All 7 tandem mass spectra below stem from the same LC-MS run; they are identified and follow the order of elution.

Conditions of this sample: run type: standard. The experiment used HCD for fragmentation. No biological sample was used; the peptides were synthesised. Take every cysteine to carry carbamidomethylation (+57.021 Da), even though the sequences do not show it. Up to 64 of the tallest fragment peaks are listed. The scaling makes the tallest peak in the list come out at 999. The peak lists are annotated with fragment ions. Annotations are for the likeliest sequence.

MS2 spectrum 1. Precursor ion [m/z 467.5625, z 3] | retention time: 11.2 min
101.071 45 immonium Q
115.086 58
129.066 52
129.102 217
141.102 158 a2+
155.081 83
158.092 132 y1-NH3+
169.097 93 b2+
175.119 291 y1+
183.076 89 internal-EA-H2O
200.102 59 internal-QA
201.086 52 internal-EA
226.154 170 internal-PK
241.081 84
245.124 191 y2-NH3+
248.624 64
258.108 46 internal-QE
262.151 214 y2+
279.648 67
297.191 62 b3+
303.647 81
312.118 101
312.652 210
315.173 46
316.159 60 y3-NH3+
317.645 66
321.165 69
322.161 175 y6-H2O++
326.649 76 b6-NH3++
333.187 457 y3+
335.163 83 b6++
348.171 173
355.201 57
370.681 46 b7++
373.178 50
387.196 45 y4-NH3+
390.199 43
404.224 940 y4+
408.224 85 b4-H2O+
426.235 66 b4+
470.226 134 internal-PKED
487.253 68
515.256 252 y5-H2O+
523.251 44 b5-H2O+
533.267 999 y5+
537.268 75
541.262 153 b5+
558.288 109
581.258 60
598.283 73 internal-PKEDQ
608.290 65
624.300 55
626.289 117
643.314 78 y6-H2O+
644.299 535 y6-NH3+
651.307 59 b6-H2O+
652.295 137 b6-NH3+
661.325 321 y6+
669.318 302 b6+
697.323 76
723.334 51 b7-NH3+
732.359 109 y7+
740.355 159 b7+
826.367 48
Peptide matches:
1. APKEDQAQEAASR	99%

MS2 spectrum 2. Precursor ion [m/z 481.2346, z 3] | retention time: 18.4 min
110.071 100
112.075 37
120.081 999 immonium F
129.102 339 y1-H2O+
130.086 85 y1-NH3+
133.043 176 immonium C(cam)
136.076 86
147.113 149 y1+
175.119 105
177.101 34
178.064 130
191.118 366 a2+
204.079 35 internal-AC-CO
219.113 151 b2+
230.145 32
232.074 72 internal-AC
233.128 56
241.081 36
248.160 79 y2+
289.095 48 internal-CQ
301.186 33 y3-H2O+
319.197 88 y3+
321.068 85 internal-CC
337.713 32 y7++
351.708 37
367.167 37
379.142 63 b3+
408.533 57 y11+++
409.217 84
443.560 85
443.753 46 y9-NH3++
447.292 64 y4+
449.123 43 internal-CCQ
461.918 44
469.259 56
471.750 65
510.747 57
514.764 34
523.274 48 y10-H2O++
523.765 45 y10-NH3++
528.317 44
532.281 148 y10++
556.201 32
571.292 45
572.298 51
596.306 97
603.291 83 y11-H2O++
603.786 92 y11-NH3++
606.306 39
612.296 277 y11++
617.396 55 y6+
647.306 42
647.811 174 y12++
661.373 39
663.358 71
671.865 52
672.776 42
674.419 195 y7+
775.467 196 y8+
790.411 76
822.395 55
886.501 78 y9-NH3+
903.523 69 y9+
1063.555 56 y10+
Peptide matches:
1. FACCQTGGLKATK	99%

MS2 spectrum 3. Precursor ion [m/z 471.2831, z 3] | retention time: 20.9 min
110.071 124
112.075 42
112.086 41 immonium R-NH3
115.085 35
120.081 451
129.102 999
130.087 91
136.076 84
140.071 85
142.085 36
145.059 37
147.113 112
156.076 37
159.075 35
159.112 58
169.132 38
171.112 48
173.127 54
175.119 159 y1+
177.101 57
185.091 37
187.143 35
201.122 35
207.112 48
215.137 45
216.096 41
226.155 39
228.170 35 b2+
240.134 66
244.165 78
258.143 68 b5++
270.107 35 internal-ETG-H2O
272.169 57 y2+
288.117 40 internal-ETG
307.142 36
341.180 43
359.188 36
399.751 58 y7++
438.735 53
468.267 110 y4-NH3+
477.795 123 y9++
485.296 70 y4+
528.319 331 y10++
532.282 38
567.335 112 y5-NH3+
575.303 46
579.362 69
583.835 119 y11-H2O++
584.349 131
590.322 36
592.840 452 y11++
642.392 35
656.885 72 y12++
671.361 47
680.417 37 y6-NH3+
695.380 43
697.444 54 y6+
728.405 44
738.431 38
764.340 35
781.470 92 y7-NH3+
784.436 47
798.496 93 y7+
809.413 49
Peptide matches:
1. VKETGVTLVGRPR	99%

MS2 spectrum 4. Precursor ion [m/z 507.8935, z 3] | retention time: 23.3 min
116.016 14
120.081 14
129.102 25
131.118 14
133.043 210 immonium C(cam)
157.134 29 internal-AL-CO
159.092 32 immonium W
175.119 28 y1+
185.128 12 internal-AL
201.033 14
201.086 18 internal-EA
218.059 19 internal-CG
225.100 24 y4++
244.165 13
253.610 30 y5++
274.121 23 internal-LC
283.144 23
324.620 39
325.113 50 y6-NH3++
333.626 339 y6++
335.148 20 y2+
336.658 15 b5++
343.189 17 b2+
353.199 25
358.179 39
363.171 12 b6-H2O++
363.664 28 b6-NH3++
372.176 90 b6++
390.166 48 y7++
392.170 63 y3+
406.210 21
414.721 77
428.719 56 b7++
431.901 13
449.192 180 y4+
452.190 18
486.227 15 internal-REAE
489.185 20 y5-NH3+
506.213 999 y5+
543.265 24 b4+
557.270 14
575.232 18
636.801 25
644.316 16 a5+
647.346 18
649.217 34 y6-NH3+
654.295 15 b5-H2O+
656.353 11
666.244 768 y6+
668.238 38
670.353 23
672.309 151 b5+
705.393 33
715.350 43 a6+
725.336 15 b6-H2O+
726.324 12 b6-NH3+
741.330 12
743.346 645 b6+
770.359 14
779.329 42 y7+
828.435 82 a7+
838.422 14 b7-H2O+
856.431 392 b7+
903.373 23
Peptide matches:
1. WREAEALCGGGCR	99%

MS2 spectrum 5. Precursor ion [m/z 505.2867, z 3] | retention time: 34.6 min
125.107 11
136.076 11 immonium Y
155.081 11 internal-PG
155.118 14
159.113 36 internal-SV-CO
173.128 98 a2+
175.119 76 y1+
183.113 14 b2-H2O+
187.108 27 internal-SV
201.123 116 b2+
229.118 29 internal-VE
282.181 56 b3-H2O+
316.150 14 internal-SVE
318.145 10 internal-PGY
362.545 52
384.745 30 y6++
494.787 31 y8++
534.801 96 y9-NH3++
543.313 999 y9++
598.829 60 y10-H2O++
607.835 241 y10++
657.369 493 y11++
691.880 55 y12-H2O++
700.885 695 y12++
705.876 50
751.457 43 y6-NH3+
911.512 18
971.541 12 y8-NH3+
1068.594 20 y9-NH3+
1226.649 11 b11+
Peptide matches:
1. LSVEPGYPRNILR	99%

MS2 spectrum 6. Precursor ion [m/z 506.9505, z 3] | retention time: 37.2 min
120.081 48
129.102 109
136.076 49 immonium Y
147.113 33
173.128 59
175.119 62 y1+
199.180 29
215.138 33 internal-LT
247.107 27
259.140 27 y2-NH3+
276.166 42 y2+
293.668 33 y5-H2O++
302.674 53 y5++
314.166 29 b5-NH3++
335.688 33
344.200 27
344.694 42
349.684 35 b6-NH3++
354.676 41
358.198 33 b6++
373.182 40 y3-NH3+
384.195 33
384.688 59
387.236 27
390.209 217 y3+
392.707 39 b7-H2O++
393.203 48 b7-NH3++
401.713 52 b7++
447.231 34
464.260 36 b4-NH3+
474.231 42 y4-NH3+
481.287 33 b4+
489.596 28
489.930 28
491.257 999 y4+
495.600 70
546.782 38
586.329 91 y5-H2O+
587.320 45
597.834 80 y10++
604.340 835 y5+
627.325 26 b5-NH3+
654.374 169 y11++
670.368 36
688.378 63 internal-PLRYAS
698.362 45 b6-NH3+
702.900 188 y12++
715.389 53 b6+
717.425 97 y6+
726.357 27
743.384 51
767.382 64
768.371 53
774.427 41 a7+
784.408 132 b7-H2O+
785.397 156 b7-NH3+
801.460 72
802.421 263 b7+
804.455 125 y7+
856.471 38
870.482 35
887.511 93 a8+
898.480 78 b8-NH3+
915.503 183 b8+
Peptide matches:
1. NPLRYASILTNTR	99%

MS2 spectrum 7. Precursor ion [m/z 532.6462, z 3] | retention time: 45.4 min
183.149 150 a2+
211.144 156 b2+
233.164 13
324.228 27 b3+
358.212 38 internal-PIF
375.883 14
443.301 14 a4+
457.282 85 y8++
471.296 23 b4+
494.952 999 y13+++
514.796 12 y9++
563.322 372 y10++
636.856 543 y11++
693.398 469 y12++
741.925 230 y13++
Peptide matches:
1. LPIFPDSARLPLTR	90%